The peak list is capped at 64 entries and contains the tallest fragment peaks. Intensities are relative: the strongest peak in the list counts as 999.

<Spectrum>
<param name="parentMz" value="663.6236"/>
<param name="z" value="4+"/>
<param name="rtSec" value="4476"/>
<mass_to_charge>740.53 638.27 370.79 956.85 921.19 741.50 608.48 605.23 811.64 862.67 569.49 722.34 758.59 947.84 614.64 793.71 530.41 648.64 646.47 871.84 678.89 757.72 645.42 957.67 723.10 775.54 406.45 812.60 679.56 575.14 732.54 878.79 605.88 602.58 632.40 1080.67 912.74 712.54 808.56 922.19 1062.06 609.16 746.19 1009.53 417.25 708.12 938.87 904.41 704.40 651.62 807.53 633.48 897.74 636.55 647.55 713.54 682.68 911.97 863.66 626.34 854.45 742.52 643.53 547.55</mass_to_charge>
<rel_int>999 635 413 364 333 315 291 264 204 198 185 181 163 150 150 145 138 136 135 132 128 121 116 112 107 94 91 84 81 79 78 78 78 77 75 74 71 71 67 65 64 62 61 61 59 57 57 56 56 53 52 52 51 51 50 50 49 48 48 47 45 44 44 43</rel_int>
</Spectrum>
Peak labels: 417.25 is y3 | 530.41 is y4 | 643.53 is y5 | 740.53 is y6 | 811.64 is y7 | 406.45 is y7(2+) | 678.89 is y12(2+) | 793.71 is y15(2+) | 569.49 is b11(2+) | 605.23 is b12(2+) | 648.64 is b13(2+) | 871.84 is b17(2+) | 921.19 is b18(2+) | 956.85 is b19(2+) | 862.67 is b17-18(2+) | 947.84 is b19-18(2+) | 741.50 is y6 13C | 812.60 is y7 13C
Assignment: LKPGDEVLTLAASFPTTVAPIIQNR
Confidence in the match: strong, 90%
PTMs: none
Mass error: -1.5 ppm
Bond coverage: 10 of 24
Order not shown by the fragments: L1-L10, F14-T17, Q23-R25

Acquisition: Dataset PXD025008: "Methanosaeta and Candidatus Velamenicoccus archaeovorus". Sample details: run type: fraction series; organism: Methanosaeta and Candidatus Velamenicoccus archaeovorus (enrichment culture); material: cells; medium: methanogenic medium with limonene as carbon source; extract: 10 000 S pellet (10kS cells); fraction: gel slice 01. The peptides result from digestion with trypsin. MS instrument: LTQ Orbitrap Velos | fragmentation: CID. Fragments were measured at unit resolution, so match them within 0.5 m/z.